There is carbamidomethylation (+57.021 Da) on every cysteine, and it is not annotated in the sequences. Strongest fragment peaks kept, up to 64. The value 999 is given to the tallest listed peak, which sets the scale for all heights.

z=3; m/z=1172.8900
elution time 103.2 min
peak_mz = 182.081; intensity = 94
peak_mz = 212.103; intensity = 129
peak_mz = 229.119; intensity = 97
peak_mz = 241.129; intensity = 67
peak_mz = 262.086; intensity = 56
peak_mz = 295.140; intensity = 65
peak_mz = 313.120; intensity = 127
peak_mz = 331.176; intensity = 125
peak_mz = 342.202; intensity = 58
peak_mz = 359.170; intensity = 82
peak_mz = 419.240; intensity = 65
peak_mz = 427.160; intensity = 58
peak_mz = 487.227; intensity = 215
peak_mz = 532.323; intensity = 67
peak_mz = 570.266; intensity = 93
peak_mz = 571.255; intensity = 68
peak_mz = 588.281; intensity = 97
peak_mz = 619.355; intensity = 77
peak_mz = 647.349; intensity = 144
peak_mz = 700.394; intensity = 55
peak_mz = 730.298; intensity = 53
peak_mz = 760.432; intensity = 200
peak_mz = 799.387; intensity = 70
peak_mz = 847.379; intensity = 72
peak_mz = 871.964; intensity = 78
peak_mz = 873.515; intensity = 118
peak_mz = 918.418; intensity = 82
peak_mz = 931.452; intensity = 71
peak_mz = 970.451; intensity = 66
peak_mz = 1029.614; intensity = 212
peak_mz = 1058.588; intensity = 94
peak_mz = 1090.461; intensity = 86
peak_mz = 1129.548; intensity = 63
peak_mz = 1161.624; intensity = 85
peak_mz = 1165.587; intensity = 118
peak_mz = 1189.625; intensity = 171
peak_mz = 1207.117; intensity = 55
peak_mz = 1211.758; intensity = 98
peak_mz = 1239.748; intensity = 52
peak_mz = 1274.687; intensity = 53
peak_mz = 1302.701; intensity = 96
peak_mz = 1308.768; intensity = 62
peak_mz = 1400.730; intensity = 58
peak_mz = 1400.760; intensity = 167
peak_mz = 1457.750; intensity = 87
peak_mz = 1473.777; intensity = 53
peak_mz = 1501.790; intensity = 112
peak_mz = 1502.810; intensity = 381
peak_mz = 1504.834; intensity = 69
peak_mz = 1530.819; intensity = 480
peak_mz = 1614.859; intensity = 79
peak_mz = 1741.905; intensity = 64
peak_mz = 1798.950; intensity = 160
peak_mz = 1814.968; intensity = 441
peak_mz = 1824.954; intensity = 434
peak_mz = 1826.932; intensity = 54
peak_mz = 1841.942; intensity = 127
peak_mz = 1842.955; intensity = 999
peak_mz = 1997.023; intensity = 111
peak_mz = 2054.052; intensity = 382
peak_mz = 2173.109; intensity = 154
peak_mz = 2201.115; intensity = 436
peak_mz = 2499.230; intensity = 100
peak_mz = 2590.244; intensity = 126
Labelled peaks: y1+ (182.081); internal PGG (212.103); b2+ (229.119); internal TC (262.086); y2+ (313.120); b3+ (342.202); internal PGGF (359.170); internal LPAH (419.240); y4+ (427.160); internal PGGFQ (487.227); internal PAHLI (532.323); a6+ (619.355); b6+ (647.349); b12++ (700.394); b7+ (760.432); b8+ (873.515); b9+ (1029.614); b23-NH3++ (1207.117); a11+ (1211.758); b11+ (1239.748); b13+ (1530.819); b16+ (1741.905); a17+ (1814.968); b17-H2O+ (1824.954); b17+ (1842.955); b19+ (1997.023); b20+ (2054.052); b21+ (2201.115); b24+ (2590.244)
Candidate peptides:
1. IDLPAHLIRPICMPGGTPGGFQTCVAGDSAGGMY | 99%
Calculated monoisotopic mass: 3515.6458 Da | Backbone bonds with an ion: 18 of 33 | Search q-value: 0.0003 | Protein: Uncharacterized protein (g.10004, A0A1B6F503) | Order not shown by the fragments: I1-D2, P4-H6, P10-I11, P14-G16, P18-G19, Q22-C24, V25-A30

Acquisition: Conditions of this sample: organism: Cuerna striata; material: spermatostyles (pooled from several males); extract: SDS-PAGE gel slice, in-gel tryptic digest; fraction: gel slice 4. Cleavage enzyme: trypsin. Instrument used: Orbitrap Fusion Lumos.